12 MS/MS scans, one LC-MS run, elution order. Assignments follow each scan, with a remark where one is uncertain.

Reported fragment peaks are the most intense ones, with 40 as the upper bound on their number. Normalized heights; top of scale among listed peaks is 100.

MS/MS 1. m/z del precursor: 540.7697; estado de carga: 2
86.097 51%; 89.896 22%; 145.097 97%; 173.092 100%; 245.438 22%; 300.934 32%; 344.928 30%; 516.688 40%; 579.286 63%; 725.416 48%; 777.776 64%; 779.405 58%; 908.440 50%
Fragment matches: 145.097 = a_2 | 173.092 = b_2 | 579.286 = y_4 | 779.405 = y_6 | 908.440 = y_7
First choice: TAETVFQER
P(correct): 90%
Calculated monoisotopic mass: 1079.5247 Da | Bond coverage: 3 of 8

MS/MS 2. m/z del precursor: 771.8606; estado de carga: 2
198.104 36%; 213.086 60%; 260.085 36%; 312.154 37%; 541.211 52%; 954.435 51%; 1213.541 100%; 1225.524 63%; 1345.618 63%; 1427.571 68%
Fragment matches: 213.086 = b_2-H2O | 312.154 = b_3-H2O | 541.211 = y_4 | 954.435 = y_8 | 1213.541 = y_11
First choice: ETVSATSNIVC(cam)M(ox)SK
P(correct): 60%
Other candidates: other, 40%

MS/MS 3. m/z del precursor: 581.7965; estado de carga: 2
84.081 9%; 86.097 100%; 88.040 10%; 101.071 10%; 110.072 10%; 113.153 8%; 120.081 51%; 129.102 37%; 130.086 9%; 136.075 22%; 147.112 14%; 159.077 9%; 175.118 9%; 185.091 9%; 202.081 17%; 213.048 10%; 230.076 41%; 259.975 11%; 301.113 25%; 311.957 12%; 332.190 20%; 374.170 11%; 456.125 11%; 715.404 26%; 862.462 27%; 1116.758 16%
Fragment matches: 84.081 = imm(K-NH3) | 88.040 = imm(D) | 101.071 = imm(Q) | 120.081 = imm(F) | 129.102 = y_1-H2O | 130.086 = y_1-NH3 | 147.112 = y_1 | 202.081 = a_2 | 213.048 = b_2-NH3 | 230.076 = b_2 | 301.113 = b_3 | 332.190 = y_3 | 715.404 = y_7 | 862.462 = y_8
First choice: NDAFNAVVGQK
P(correct): 99%
Calculated monoisotopic mass: 1161.5778 Da | Bond coverage: 5 of 10 | Protein match: Uncharacterized protein (GSPATT00002466001, A0DH20)

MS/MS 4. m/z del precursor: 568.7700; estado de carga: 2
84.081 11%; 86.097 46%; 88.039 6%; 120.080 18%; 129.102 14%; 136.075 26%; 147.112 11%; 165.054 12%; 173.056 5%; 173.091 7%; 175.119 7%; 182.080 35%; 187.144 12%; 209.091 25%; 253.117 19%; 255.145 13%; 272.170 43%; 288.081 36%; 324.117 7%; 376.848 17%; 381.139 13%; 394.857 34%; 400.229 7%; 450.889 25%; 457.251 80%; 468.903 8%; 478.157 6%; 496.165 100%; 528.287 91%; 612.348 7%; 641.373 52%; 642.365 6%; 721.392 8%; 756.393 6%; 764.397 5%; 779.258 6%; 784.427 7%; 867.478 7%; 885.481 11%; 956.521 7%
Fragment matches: 86.097 = imm(L/I) | 88.039 = imm(D) | 173.056 = int DG | 175.119 = y_1 | 209.091 = b_2 | 255.145 = y_2-NH3 | 272.170 = y_2 | 288.081 = int DGD | 324.117 = b_3 | 381.139 = b_4 | 400.229 = y_3 | 457.251 = y_4 | 478.157 = b_5-H2O | 496.165 = b_5 | 528.287 = y_5 | 641.373 = y_6 | 756.393 = y_7
First choice: (pyro)-QPDGDLAGQPR
P(correct): 99%
Calculated monoisotopic mass: 1135.5258 Da | Bond coverage: 9 of 10

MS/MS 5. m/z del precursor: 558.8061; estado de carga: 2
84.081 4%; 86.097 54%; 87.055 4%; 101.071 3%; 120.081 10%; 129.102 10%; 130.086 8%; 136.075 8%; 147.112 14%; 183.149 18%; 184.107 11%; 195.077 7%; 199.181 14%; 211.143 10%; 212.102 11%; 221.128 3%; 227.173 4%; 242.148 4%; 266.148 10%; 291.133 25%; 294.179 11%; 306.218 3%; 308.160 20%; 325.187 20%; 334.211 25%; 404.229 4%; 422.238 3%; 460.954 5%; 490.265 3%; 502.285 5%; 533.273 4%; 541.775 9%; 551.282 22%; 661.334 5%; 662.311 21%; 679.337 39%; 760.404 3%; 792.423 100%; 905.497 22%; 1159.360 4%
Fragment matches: 84.081 = imm(K-NH3) | 86.097 = imm(L/I) | 87.055 = a_1 | 101.071 = imm(Q) | 120.081 = imm(F) | 129.102 = y_1-H2O | 130.086 = y_1-NH3 | 147.112 = y_1 | 183.149 = int PI-CO | 184.107 = a_2 | 195.077 = b_2-NH3 | 199.181 = int II-CO | 211.143 = int PI | 212.102 = b_2 | 227.173 = int II | 242.148 = int IQ | 294.179 = y_2 | 308.160 = b_3-NH3 | 325.187 = b_3 | 404.229 = y_3-H2O | 422.238 = y_3 | 533.273 = y_4-H2O | 551.282 = y_4 | 661.334 = y_5-H2O | 662.311 = y_5-NH3 | 679.337 = y_5 | 792.423 = y_6 | 905.497 = y_7
First choice: NPIIQEQFK
P(correct): 99%
Calculated monoisotopic mass: 1115.5975 Da | Bond coverage: 7 of 8 | Protein match: Condensin complex subunit 1 C-terminal domain-containing protein (GSPATT00015029001, A0DAQ5)

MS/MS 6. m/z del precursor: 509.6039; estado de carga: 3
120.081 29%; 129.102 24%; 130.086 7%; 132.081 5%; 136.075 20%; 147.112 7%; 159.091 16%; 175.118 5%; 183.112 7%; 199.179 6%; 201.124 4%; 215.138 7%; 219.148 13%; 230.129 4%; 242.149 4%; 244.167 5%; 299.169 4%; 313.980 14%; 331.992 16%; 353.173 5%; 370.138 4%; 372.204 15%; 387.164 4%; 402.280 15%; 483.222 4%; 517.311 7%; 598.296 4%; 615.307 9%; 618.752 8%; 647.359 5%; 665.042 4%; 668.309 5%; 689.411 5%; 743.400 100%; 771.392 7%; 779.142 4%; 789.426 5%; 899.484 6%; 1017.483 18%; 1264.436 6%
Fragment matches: 129.102 = y_1-H2O | 130.086 = y_1-NH3 | 147.112 = y_1 | 159.091 = imm(W) | 230.129 = a_2 | 242.149 = int LQ | 299.169 = int LQG | 372.204 = y_6^2+ | 387.164 = b_3 | 402.280 = y_3 | 517.311 = y_4 | 743.400 = y_6 | 899.484 = y_8
First choice: WAELQGVPEDVRK
P(correct): 99%
Calculated monoisotopic mass: 1525.7889 Da | Bond coverage: 6 of 12

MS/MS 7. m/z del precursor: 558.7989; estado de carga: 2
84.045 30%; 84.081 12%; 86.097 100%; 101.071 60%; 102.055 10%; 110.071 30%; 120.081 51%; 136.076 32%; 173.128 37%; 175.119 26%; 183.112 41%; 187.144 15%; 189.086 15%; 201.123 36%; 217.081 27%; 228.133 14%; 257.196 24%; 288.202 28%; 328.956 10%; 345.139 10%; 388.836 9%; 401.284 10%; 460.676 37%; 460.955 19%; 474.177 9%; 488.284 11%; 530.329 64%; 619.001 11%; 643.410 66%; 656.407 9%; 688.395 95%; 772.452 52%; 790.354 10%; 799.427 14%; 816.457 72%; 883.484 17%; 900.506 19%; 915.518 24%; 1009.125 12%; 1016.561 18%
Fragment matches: 84.045 = imm(E-H2O) | 86.097 = imm(L/I) | 101.071 = imm(Q) | 102.055 = imm(E) | 175.119 = y_1 | 189.086 = a_2 | 217.081 = b_2 | 288.202 = y_2 | 345.139 = b_3 | 401.284 = y_3 | 474.177 = b_4 | 530.329 = y_4 | 643.410 = y_5 | 772.452 = y_6 | 883.484 = y_7-NH3 | 900.506 = y_7
First choice: TDQEIEILR
P(correct): 99%
Calculated monoisotopic mass: 1115.5823 Da | Bond coverage: 7 of 8 | Protein match: Xaa-Pro dipeptidase (GSPATT00009691001, A0CRF9)

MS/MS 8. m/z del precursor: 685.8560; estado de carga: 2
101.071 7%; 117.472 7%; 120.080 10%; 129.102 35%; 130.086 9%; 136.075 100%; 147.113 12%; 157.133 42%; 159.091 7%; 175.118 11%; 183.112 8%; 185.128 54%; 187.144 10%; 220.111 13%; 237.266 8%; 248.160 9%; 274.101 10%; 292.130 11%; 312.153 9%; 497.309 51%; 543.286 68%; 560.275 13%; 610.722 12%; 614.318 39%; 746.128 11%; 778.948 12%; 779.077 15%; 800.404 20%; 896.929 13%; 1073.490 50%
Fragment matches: 101.071 = imm(Q) | 129.102 = y_1-H2O | 130.086 = y_1-NH3 | 147.113 = y_1 | 157.133 = a_2 | 159.091 = imm(W) | 185.128 = b_2 | 274.101 = int SGE | 543.286 = y_5 | 614.318 = y_6 | 800.404 = y_7 | 1073.490 = y_10
First choice: AILSGEWAPNGQK
P(correct): 99%
Calculated monoisotopic mass: 1369.6990 Da | Bond coverage: 6 of 12

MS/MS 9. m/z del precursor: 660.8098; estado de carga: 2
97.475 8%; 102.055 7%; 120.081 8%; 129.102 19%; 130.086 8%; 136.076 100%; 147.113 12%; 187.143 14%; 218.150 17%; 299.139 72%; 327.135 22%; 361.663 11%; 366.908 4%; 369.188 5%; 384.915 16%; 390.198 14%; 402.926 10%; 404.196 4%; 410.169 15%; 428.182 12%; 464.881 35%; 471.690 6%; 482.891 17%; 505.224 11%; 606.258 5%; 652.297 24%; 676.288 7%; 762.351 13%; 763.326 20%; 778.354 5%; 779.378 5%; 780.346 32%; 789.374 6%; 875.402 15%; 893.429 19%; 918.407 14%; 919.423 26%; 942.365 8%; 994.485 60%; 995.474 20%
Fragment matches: 120.081 = imm(F) | 129.102 = y_1-H2O | 130.086 = y_1-NH3 | 136.076 = imm(Y) | 147.113 = y_1 | 218.150 = y_2 | 299.139 = a_2 | 327.135 = b_2 | 390.198 = y_4 | 410.169 = b_3-H2O | 428.182 = b_3 | 505.224 = y_5 | 652.297 = y_6 | 762.351 = y_7-H2O | 763.326 = y_7-NH3 | 780.346 = y_7 | 893.429 = y_8 | 994.485 = y_9
First choice: YYTIQFDGDAK
P(correct): 99%
Calculated monoisotopic mass: 1319.6034 Da | Bond coverage: 8 of 10 | Protein match: Profilin (GSPATT00026934001, A0EH19)

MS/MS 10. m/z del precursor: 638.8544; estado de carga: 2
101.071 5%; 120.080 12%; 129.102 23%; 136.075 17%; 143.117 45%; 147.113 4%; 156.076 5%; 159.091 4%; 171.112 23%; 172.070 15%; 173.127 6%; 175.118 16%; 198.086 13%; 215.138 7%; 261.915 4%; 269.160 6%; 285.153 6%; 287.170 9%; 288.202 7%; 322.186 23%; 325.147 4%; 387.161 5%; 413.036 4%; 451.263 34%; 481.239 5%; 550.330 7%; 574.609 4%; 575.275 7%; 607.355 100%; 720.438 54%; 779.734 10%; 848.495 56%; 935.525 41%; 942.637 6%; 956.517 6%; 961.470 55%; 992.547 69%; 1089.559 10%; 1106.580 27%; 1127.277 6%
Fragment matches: 101.071 = imm(Q) | 136.075 = imm(Y) | 143.117 = a_2 | 171.112 = b_2 | 172.070 = int NG | 175.118 = y_1 | 285.153 = b_3 | 288.202 = y_2 | 325.147 = b_4-NH3 | 387.161 = int NGSQ | 451.263 = y_3 | 550.330 = y_4 | 607.355 = y_5 | 720.438 = y_6 | 848.495 = y_7 | 935.525 = y_8 | 992.547 = y_9 | 1089.559 = y_10-NH3 | 1106.580 = y_10
First choice: GLNGSQIGVYLR
P(correct): 99%
Calculated monoisotopic mass: 1275.6935 Da | Bond coverage: 10 of 11

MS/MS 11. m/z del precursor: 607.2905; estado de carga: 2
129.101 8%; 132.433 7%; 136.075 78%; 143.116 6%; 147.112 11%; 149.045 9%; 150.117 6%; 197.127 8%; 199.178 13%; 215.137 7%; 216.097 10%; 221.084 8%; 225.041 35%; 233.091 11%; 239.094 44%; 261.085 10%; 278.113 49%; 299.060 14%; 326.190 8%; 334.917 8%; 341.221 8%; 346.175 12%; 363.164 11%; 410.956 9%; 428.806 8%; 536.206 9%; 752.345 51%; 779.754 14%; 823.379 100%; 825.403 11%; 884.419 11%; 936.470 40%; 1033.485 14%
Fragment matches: 129.101 = y_1-H2O | 136.075 = imm(Y) | 147.112 = y_1 | 261.085 = b_2-NH3 | 278.113 = b_2 | 752.345 = y_6 | 823.379 = y_7 | 936.470 = y_8 | 1033.485 = y_9-NH3
First choice: YNIADDDFIK
P(correct): 90%
Calculated monoisotopic mass: 1212.5663 Da | Bond coverage: 4 of 9 | Protein match: Jacalin-type lectin domain-containing protein (GSPATT00005753001, A0BVE0)

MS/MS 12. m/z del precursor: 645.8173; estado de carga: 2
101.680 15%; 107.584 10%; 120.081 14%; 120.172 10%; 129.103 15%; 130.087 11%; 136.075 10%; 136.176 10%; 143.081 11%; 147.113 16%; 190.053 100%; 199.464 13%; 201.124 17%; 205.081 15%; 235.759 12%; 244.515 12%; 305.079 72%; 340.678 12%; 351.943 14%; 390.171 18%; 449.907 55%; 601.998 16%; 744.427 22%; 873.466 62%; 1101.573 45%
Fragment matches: 129.103 = y_1-H2O | 130.087 = y_1-NH3 | 147.113 = y_1 | 190.053 = b_1 | 305.079 = b_2 | 390.171 = a_3 | 744.427 = y_6 | 873.466 = y_7 | 1101.573 = y_9
First choice: (ac)-M(ox)DIELQQLDK
P(correct): 98%
Calculated monoisotopic mass: 1289.6173 Da | Bond coverage: 5 of 9

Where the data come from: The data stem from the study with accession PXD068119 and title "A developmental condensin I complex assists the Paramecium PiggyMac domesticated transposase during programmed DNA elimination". The sample originates from Paramecium tetraurelia. Proximity-labelled proteins separated in gel; plugs destained, reduced (DTT), alkylated (IAA), trypsin digested, ZipTip desalted; nano-LC C18 98-min gradient on Q Exactive Plus, positive mode, Top20 HCD DDA. Protease for the digest: trypsin.